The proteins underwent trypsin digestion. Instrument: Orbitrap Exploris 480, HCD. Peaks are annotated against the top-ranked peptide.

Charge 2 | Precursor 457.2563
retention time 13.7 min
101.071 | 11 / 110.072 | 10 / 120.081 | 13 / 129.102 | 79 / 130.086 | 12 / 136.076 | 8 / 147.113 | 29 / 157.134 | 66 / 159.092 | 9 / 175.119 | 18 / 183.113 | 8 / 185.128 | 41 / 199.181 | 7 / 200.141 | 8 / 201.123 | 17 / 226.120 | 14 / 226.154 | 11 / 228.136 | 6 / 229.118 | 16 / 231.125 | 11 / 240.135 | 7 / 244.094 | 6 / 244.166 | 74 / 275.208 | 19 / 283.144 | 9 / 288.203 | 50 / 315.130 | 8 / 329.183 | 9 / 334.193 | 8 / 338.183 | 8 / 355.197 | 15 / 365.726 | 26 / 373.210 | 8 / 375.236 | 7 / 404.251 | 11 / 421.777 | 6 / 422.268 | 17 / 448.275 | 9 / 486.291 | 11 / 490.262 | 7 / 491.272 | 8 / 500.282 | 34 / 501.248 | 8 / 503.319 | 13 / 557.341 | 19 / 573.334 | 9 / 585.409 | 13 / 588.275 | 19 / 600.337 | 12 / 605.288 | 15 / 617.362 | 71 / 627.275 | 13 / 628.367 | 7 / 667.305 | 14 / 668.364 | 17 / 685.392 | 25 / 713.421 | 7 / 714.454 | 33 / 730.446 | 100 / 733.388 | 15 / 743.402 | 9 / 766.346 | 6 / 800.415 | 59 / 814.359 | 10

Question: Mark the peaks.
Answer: y_1 +K = 147.11, y_2 +P = 244.17, y_3 +E = 373.21, y_4 +L = 486.29, y_7 +ADA = 743.40, y_8 +G = 800.42, y_1-H2O = 129.10, y_1-NH3 = 130.09, y_2-H2O = 226.15, y_3-H2O = 355.20

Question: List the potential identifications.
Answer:
1) LGADALEPK [99%]
Likely also present: KHPQVNTTWKDDVTR (4+, m/z 456.99): y_1 = 175.12, y_3 = 375.24, y_4 = 490.26, b_4 = 491.27, y_5 = 605.29, y_6 = 733.39